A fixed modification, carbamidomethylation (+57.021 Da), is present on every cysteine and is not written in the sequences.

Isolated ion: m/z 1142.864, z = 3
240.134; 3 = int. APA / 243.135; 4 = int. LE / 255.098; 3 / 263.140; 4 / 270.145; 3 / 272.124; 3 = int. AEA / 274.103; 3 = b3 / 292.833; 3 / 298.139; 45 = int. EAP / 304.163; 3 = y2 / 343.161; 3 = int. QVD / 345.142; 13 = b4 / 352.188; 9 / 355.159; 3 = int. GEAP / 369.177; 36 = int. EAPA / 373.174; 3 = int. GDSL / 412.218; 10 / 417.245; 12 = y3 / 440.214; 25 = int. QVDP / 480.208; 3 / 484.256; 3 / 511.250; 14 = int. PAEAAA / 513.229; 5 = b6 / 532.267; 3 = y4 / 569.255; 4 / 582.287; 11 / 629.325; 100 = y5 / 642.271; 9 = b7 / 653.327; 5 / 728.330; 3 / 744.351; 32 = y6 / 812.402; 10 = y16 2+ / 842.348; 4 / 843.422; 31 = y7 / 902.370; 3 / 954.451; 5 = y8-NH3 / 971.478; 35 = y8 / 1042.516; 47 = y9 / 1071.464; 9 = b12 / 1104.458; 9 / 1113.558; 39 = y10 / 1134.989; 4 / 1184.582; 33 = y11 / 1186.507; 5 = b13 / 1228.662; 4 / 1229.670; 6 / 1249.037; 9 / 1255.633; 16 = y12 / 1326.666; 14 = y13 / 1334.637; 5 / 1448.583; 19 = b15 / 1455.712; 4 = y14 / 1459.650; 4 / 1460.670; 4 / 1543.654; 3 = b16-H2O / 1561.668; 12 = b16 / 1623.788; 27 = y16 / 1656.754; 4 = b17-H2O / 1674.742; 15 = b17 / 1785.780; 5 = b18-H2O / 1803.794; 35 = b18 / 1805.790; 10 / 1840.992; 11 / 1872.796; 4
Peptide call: SGEAPAEGGDSLDFDLLEPAEAAAAAQVDPDLER
Conf.: confident
Alternative assignments: none
Mods: none
Chemical formula: C145H224N38O58
Theoretical neutral mass: 3425.5747 Da
Share of listed intensity explained: 83%
Backbone bonds with an ion: 23 of 33
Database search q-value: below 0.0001
Protein match: Uncharacterized protein (MXAN_7383, Q1CVT3)
Residues: 216-249

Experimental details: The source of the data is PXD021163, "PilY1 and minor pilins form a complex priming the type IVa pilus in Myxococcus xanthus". Sample species: Myxococcus xanthus DK 1622. Sample details: strain: DK1622 derivative. Peptides were produced with trypsin as the protease. Instrument used: Q Exactive.